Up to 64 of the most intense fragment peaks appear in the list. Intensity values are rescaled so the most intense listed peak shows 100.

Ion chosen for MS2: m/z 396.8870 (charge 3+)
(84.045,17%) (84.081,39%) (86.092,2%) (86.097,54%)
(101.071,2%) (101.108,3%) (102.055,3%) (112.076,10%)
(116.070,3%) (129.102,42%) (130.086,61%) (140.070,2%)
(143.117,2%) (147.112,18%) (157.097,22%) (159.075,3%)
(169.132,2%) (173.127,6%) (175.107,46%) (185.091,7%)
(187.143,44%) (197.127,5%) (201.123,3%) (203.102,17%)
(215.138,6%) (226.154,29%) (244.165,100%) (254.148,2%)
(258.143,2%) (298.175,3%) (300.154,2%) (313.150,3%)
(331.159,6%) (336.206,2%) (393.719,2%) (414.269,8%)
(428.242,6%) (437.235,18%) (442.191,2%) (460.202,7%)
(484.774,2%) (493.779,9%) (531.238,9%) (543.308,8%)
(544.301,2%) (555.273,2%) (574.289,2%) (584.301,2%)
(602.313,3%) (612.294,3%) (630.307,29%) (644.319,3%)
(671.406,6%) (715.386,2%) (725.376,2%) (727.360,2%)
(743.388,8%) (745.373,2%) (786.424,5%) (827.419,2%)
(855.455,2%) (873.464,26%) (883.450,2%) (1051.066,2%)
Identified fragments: 147.112 y1+, 244.165 y2+, 414.269 y4+, 543.308 y5+, 671.406 y6+, 336.206 y6++, 786.424 y7+, 393.719 y7++, 873.464 y8+, 437.235 y8++, 493.779 y9++, 544.301 y10++, 203.102 b2+, 129.102 y1-H2O+, 130.086 y1-NH3+, 226.154 y2-H2O+, 855.455 y8-H2O+, 484.774 y9-H2O++, 185.091 b2-H2O+, 298.175 b3-H2O+, 175.107 a2+, 169.132 int(VP-CO), 173.127 int(IS-CO), 187.143 int(TI-CO), 197.127 int(VP), 201.123 int(IS), 215.138 int(TI), 258.143 int(KE), 300.154 int(EAV), 313.150 int(SDK-H2O), 331.159 int(SDK), 460.202 int(SDKE), 84.045 imm(E-H2O), 84.081 imm(K-NH3), 86.097 imm(L/I), 101.108 imm(K), 102.055 imm(E)
Matches:
* TTISDKEAVPK: firm
Mods: none; Molecular formula: C51H89N13O19; Monoisotopic mass: 1187.6398 Da; Precursor error: -0.5 ppm; Measured neutral mass: 1187.639 Da

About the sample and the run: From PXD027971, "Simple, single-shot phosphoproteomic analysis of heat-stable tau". The study covers Macaca mulatta and Rattus norvegicus. Recorded for this sample: material: dorsolateral prefrontal cortex; time: 19.5 years of age; age group: aged, low tau phosphorylation; extract: heat-stable fraction, total lysate (unenriched). The protease used was trypsin. Instrument: Q Exactive.